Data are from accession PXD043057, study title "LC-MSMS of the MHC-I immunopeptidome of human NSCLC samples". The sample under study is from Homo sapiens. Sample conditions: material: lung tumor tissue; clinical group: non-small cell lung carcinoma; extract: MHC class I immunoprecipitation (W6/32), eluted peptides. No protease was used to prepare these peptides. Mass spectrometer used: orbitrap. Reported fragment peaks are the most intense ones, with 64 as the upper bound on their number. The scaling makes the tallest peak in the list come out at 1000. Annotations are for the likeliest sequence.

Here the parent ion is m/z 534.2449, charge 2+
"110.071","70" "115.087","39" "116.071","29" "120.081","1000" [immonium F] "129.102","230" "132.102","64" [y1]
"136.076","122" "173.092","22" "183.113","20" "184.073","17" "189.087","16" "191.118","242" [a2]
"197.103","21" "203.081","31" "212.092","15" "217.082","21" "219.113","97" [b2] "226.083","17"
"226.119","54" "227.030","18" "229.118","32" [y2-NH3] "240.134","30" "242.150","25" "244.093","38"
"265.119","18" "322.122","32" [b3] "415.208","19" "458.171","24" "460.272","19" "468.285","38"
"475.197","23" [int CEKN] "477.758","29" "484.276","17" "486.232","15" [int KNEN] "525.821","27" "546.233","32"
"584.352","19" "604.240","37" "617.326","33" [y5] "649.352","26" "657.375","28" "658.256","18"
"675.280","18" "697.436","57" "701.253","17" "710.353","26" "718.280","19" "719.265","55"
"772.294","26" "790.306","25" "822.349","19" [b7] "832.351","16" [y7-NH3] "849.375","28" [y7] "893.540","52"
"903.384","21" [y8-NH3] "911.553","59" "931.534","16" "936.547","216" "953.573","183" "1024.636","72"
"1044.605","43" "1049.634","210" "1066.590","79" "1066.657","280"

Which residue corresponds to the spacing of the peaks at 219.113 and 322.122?
The match is cysteine (C): gap 103.009, residue mass 103.009.

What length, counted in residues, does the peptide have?
9 amino acid residues.

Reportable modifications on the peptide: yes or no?
Negative.

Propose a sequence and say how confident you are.
1. FACEKNENL: 0.99

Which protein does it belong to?
UV excision repair protein RAD23 homolog A (RAD23A, P54725), residues 342 to 350; it is shared, with other genes numbering 1.